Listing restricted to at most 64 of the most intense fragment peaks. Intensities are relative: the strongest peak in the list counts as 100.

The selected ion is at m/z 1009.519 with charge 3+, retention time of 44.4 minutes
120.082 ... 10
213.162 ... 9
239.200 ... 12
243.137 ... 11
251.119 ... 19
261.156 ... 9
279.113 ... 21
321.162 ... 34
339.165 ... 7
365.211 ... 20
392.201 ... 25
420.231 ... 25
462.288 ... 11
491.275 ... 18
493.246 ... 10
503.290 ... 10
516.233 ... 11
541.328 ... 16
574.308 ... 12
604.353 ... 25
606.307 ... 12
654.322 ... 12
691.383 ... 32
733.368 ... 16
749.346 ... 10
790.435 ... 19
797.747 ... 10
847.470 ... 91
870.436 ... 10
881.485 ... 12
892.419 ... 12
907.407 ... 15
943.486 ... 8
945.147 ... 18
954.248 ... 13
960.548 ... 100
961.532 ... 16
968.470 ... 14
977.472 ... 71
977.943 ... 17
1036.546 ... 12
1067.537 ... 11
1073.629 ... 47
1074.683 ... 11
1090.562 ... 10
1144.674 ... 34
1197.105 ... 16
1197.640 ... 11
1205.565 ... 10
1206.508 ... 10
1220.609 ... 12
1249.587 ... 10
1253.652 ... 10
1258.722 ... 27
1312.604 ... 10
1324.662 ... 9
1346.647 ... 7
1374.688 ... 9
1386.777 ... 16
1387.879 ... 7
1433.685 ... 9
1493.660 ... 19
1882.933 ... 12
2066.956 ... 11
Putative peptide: FMLELDGTENKSQFGANAILGVSLAVC(+71.04)K
Probability: 99%
Could also be: none
Mods: propionamide on C27
Elemental formula: C133H216N34O42S2
Calculated mass: 3025.5253 Da
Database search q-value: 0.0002
Observed mass: 3025.535 Da
Labelled peaks: 321.16 y(2) +C(+71.04)K, 420.23 y(3) +V, 604.35 y(5) +LA, 691.38 y(6) +S, 790.44 y(7) +V, 847.47 y(8) +G, 960.55 y(9) +L, 1073.63 y(10) +I, 1144.67 y(11) +A, 1258.72 y(12) +N, 1386.78 y(14) +GA, 1197.11 y(23)(2+), 1253.65 y(24)(2+) +L, 1374.69 y(26)(2+) +LE, 279.11 b(2) +FM, 392.20 b(3) +L, 749.35 b(6) +ELD, 907.41 b(8) +GT, 977.47 b(18)(2+), 2066.96 b(19) +I, 251.12 a(2), 120.08 F immonium

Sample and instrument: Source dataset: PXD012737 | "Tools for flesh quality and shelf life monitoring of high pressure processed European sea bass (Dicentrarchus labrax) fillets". The origin of the sample is Dicentrarchus labrax. The peptides result from digestion with trypsin. The mass spectrometer used for acquisition was TripleTOF 5600.